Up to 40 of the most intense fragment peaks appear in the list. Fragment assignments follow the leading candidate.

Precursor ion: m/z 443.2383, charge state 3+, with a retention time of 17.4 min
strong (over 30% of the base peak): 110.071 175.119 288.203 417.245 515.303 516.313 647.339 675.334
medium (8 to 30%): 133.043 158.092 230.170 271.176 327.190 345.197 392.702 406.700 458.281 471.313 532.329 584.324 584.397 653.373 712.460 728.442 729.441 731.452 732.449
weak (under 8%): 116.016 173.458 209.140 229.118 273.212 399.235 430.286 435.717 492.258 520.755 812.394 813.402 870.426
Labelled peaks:
mz,ion
110.07,Imm-H
133.04,Imm-C(cam)
158.09,y(1)-NH3
175.12,y(1)
229.12,internal VE
230.17,cleaved tag
271.18,y(2)-NH3
288.20,y(2)
327.19,y(5) 2+
345.20,b(1)
399.24,y(3)-H2O
406.70,b(5) 2+
417.25,y(3)
430.29,a(2)
435.72,y(7) 2+
458.28,b(2)
492.26,y(8) 2+
515.30,b(3)
516.31,y(4)
520.76,b(7) 2+
647.34,a(4)
653.37,y(5)
675.33,b(4)
812.39,b(5)
813.40,y(6)
870.43,y(7)
Likeliest peptide: [+229.1629]-DLGC[+57.0215]HVELR [99%]
Matched intensity: 80% | Protein: Armadillo repeat-containing protein 6 (ARMC6, Q6NXE6) | Protein positions: 481-489 | Stretches of unproven order: none

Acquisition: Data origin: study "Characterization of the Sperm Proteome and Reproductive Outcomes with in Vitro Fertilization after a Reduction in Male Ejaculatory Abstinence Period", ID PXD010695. Source organism: Homo sapiens. Sample details: material: sperm from semen; clinical group: normal. Protease for the digest: trypsin. MS instrument: Orbitrap Fusion | fragmentation: HCD.